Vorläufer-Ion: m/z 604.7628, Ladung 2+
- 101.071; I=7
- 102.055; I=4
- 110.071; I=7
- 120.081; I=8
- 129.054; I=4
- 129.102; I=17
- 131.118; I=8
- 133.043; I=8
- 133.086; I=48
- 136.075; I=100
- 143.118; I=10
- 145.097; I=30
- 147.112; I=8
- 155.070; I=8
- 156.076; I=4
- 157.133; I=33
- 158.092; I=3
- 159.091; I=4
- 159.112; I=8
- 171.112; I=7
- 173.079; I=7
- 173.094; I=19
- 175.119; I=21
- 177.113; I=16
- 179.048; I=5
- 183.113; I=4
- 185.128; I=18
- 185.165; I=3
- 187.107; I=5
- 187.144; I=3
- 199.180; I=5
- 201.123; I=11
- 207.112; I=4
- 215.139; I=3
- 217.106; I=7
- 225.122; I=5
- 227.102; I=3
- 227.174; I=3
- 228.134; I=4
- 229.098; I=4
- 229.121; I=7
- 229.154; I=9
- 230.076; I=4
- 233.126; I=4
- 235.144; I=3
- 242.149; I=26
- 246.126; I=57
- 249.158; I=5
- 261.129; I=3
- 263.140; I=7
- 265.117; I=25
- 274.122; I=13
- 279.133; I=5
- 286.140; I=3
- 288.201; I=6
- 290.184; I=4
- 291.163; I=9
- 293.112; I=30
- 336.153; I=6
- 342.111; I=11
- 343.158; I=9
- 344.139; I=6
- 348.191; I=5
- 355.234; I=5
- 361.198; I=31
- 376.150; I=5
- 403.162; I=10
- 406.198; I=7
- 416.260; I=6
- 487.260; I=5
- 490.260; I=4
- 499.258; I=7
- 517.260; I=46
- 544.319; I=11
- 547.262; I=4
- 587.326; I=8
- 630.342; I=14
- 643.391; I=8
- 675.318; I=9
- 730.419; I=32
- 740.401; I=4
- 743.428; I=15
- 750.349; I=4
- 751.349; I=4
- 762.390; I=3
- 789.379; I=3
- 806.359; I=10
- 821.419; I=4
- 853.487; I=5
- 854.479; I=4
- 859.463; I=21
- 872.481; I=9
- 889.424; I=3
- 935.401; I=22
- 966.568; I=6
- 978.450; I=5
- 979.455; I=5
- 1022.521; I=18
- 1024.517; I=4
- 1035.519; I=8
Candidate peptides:
- C[+57.0215]IEMQADWR	confident
PTMs: carbamidomethylation on C1 | Mass error: -0.3 ppm | Explained intensity: 18% | Cleavages seen: 6 of 8 | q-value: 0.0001 | Measured neutral mass: 1207.511 Da | Order not shown by the fragments: C1-I2, A6-D7
Ion assignments: 101.071 is imm Q; 102.055 is imm E; 133.043 is a1; 158.092 is y1-NH3; 159.091 is imm W; 175.119 is y1; 246.126 is a2; 274.122 is b2; 361.198 is y2; 403.162 is b3; 547.262 is y4; 675.318 is y5; 806.359 is y6; 935.401 is y7

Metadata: Sampled organism(s): Arabidopsis thaliana. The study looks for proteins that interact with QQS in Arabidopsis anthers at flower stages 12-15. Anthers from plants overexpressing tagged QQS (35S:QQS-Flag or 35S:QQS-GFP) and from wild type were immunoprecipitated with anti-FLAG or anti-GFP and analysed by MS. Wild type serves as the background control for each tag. Sample conditions: material: anthers; time: flower stage 12-15; genotype: wild type; extract: anti-FLAG immunoprecipitation. Protein digestion was performed with trypsin. Tandem mass spectra were obtained on LTQ by means of HCD fragmentation.